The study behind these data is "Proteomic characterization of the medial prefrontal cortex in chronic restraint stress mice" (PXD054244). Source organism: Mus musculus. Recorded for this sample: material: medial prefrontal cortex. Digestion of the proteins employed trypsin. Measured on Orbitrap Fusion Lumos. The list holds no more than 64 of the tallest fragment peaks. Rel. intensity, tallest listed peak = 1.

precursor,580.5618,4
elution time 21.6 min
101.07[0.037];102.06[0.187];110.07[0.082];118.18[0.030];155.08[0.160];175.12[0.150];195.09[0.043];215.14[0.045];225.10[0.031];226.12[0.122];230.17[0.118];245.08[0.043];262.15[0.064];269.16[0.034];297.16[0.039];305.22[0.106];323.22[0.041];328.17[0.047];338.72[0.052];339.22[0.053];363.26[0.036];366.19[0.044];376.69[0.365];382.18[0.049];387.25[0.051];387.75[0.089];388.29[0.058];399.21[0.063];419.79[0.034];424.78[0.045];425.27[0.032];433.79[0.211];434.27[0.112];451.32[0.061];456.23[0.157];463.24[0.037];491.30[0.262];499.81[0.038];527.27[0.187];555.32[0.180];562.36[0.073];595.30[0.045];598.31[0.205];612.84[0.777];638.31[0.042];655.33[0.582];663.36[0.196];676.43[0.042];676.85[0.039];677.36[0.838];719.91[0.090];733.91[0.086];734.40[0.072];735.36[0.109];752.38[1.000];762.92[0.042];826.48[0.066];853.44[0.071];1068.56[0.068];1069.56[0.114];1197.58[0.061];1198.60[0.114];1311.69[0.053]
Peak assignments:
175.12	y1 +R
262.15	y2 +S
399.21	y3 +H
456.23	y4 +G
527.27	y5 +A
598.31	y6 +A
655.33	y7 +G
328.17	y7 2+
752.38	y8 +P
376.69	y8 2+
853.44	y9 +T
433.79	b2 2+ +[TMTpro]-EK[TMTpro]
491.30	b3 2+ +D
555.32	b4 2+ +Q
612.84	b5 2+ +D
677.36	b6 2+ +E
733.91	b7 2+ +L
382.18	y3-NH3
638.31	y7-NH3
735.36	y8-NH3
424.78	b2-H2O 2+
425.27	b2-NH3 2+
155.08	PG internal
195.09	GH internal
215.14	LT internal
225.10	HS internal
226.12	PGA internal
245.08	DE internal
297.16	PGAA internal
101.07	immonium Q
102.06	immonium E
110.07	immonium H
305.22	cleaved tag
Assignment: [TMTpro]-EK[TMTpro]DQDELTPGAAGHSR (0.99)
Formula: C85[13C]14H161N25[15N]4O34
Monoisotopic mass: 2318.2112 Da
Error: +3.0 ppm
Matched intensity: 77%
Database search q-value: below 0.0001
Protein: Scaffold attachment factor B2 (Safb2, Q80YR5)
Location: 586-601
Taxon: Mus musculus
Order taken from the database: E1-K2